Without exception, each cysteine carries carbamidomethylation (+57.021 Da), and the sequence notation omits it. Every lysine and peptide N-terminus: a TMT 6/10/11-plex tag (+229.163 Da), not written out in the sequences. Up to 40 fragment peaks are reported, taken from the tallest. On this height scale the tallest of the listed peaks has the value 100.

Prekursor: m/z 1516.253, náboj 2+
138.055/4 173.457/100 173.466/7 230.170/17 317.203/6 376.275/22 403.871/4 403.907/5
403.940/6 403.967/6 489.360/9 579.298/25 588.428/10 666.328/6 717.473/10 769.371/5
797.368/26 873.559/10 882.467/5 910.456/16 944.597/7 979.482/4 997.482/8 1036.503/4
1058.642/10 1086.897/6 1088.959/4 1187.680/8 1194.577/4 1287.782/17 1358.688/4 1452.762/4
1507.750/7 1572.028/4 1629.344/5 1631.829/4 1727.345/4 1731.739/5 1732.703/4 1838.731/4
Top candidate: SFDSMISTNCTEELENAGVEVLK
Estimated confidence: 0.99
Elemental formula: C123[13C]8H213N29[15N]2O46S2; Theoretical neutral mass: 3030.4931 Da; Organism: Homo sapiens; Measured neutral mass: 3030.491 Da; Residues the ladder does not order: F2-D3, T8-E13, G18-V19
Identified fragments:
- 797.368: b5
- 579.298: b3
- 376.275: y1
- 230.170: tag ion
- 910.456: b6
- 588.428: y3
- 873.559: y6
- 1058.642: y8
- 717.473: y4
- 489.360: y2
- 1187.680: y9
- 997.482: b7
- 1507.750: precursor-NH3++
- 944.597: y7
- 317.203: b1
- 666.328: b4
- 1731.739: b13
- 769.371: a5
- 979.482: b7-H2O

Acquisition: Sampled organism(s): Homo sapiens. Conditions of this sample: material: sperm from semen; clinical group: normal. The sample was digested using trypsin. Setup: Orbitrap Fusion, HCD.